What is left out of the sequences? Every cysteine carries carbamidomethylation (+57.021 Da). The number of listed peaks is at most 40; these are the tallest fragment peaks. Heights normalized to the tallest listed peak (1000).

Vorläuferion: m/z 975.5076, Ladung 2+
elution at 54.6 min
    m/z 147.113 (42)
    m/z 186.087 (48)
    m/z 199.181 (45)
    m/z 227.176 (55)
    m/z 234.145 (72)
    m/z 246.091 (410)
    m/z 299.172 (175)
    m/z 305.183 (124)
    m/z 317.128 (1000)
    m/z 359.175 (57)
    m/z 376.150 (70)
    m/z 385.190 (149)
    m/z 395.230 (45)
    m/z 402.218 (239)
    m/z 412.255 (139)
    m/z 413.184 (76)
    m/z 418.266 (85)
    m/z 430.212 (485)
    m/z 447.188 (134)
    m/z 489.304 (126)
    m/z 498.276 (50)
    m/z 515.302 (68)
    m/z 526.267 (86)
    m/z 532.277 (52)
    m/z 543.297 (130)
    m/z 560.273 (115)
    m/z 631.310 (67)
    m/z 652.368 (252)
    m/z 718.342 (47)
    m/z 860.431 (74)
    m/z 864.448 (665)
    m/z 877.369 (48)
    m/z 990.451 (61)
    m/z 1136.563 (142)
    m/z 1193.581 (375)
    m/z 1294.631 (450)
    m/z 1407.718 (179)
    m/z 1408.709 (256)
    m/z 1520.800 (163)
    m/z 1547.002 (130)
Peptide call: MNAIIITGGSQPDYAIASK [very strong]
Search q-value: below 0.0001 | Measured neutral mass: 1949.001 Da | Order not fixed by the main ion series: M1-N2, G9-Q11, P12-D13
Assigned peaks:
* 147.113 = y1
* 186.087 = int(NA)
* 199.181 = int(II-CO)
* 227.176 = int(II)
* 234.145 = y2
* 246.091 = b2
* 299.172 = int(NAI)
* 305.183 = y3
* 317.128 = b3
* 376.150 = int(PDY)
* 402.218 = a4
* 412.255 = int(NAII)
* 413.184 = b4-NH3
* 418.266 = y4
* 430.212 = b4
* 447.188 = int(PDYA)
* 489.304 = y5
* 515.302 = a5
* 526.267 = b5-NH3
* 543.297 = b5
* 560.273 = y11-NH3²⁺
* 631.310 = int(PDYAIA)
* 652.368 = y6
* 864.448 = y8
* 1136.563 = y11
* 1193.581 = y12
* 1294.631 = y13
* 1407.718 = y14
* 1408.709 = y14 M+1
* 1520.800 = y15

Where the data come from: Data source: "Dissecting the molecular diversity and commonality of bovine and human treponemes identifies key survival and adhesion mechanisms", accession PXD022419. Sample details: organism: Treponema phagedenis; material: cell pellet. Protease: trypsin. Which instrument? Q Exactive.